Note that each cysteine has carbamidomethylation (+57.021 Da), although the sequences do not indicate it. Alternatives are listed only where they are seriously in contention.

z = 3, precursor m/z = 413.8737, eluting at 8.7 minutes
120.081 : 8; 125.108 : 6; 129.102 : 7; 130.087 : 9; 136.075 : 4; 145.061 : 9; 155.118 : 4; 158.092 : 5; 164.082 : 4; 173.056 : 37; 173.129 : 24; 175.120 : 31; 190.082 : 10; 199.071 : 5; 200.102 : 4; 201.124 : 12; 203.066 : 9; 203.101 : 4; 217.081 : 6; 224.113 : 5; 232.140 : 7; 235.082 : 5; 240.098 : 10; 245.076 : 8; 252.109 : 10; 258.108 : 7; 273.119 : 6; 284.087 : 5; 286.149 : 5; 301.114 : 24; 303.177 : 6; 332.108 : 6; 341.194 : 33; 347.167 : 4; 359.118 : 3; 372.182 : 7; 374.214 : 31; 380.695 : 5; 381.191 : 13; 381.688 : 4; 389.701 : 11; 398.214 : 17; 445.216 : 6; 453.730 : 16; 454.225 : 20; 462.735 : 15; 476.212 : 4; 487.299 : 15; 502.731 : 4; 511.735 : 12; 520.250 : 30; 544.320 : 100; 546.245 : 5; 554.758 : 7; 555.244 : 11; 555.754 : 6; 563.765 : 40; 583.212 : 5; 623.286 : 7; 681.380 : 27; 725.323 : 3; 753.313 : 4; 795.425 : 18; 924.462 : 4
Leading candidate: LSN[+0.9840]ENHGIAQR
Conf.: secure, 99%
Elemental formula: C50H82N18O19; Theoretical neutral mass: 1238.6004 Da; Mass error: -0.9 ppm; Matched intensity: 69%; Cleavages seen: 10 of 10; Source protein: Inter-alpha-trypsin inhibitor heavy chain H2 (ITIH2, P19823); Position in protein: 465-475; Order taken from the database: none
Ion assignments:
120.081 : 8 [?]; 125.108 : 6 [?]; 129.102 : 7 [?]; 130.087 : 9 [?]; 136.075 : 4 [?]; 145.061 : 9 [?]; 155.118 : 4 [?]; 158.092 : 5 [y1-NH3]; 164.082 : 4 [?]; 173.056 : 37 [?]; 173.129 : 24 [a2]; 175.120 : 31 [y1]; 190.082 : 10 [?]; 199.071 : 5 [?]; 200.102 : 4 [int(AQ)]; 201.124 : 12 [b2]; 203.066 : 9 [int(SN[+0.9840])]; 203.101 : 4 [?]; 217.081 : 6 [int(N[+0.9840]E-CO)]; 224.113 : 5 [int(NH-CO)]; 232.140 : 7 [?]; 235.082 : 5 [?]; 240.098 : 10 [?]; 245.076 : 8 [int(N[+0.9840]E)]; 252.109 : 10 [int(NH)]; 258.108 : 7 [?]; 273.119 : 6 [?]; 284.087 : 5 [?]; 286.149 : 5 [y2-NH3]; 301.114 : 24 [?]; 303.177 : 6 [y2]; 332.108 : 6 [int(SN[+0.9840]E)]; 341.194 : 33 [y6^2]; 347.167 : 4 [y9^3]; 359.118 : 3 [int(N[+0.9840]EN)]; 372.182 : 7 [?]; 374.214 : 31 [y3]; 380.695 : 5 [?]; 381.191 : 13 [?]; 381.688 : 4 [?]; 389.701 : 11 [y7-NH3^2]; 398.214 : 17 [y7^2]; 445.216 : 6 [?]; 453.730 : 16 [y8-H2O^2]; 454.225 : 20 [y8-NH3^2]; 462.735 : 15 [y8^2]; 476.212 : 4 [?]; 487.299 : 15 [y4]; 502.731 : 4 [?]; 511.735 : 12 [y9-NH3^2]; 520.250 : 30 [y9^2]; 544.320 : 100 [y5]; 546.245 : 5 [?]; 554.758 : 7 [y10-H2O^2]; 555.244 : 11 [?]; 555.754 : 6 [?]; 563.765 : 40 [y10^2]; 583.212 : 5 [?]; 623.286 : 7 [?]; 681.380 : 27 [y6]; 725.323 : 3 [a7]; 753.313 : 4 [b7]; 795.425 : 18 [y7]; 924.462 : 4 [y8]

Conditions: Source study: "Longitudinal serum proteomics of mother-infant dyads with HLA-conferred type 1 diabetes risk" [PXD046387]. Species: Homo sapiens. Sample details: material: serum; clinical group: HLA-conferred type 1 diabetes risk; time: time of delivery. Digested with trypsin. These are HCD spectra acquired on Q Exactive HF.